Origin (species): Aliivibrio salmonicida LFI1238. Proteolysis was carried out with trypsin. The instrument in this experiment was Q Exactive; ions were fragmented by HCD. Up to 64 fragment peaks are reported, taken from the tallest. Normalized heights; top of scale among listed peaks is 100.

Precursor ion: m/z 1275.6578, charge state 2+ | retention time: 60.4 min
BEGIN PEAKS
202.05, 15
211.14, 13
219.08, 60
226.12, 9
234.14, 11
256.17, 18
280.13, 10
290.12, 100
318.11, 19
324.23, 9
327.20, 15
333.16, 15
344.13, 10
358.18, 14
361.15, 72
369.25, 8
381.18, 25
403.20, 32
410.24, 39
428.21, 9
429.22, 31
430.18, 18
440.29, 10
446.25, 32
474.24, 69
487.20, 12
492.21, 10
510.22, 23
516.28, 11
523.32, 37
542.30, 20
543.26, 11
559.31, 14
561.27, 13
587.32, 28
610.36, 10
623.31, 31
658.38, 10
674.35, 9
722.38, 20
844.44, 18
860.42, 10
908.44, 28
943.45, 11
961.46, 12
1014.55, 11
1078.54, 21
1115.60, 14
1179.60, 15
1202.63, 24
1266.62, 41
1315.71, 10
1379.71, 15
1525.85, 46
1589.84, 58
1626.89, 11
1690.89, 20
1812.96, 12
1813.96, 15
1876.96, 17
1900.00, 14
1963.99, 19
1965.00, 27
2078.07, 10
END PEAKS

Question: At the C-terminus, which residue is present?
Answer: Lysine, K.

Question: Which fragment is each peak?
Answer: 234.14: y2, 381.18: y3, 510.22: y4, 623.31: y5, 722.38: y6, 908.44: y8, 1078.54: y10, 1179.60: y11, 1266.62: y12, 1379.71: y13, 1589.84: y15, 1690.89: y16, 1876.96: y18, 1963.99: y19, 219.08: b2, 290.12: b3, 361.15: b4, 474.24: b5, 587.32: b6, 674.35: b7, 860.42: b9, 961.46: b10, 492.21: y4-H2O, 658.38: y6-CH4SO, 844.44: y8-CH4SO, 1014.55: y10-CH4SO, 1115.60: y11-CH4SO, 1202.63: y12-CH4SO, 1315.71: y13-CH4SO, 1525.85: y15-CH4SO, 1626.89: y16-CH4SO, 1812.96: y18-CH4SO, 1900.00: y19-CH4SO, 226.12: b3-CH4SO, 410.24: b5-CH4SO, 523.32: b6-CH4SO, 610.36: b7-CH4SO, 943.45: b10-H2O, 333.16: a4, 446.25: a5, 211.14: internal PL, 256.17: internal AAL, 324.23: internal PLL, 369.25: internal AALL, 403.20: internal M(ox)AAL, 1813.96: y18-CH4SO 13C, 1965.00: y19 13C

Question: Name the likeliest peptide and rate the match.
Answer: AM(ox)AALLSGETPLLSTGLGEVLEM(ox)SK
Assignment confidence: 99%
Other candidates: -

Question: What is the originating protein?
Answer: Exported protein (VSAL_I2192, B6EIK7), residues 197 to 221.

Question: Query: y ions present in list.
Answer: y2, y3, y4, y5, y6, y8, y10, y11, y12, y13, y15, y16, y18 and y19.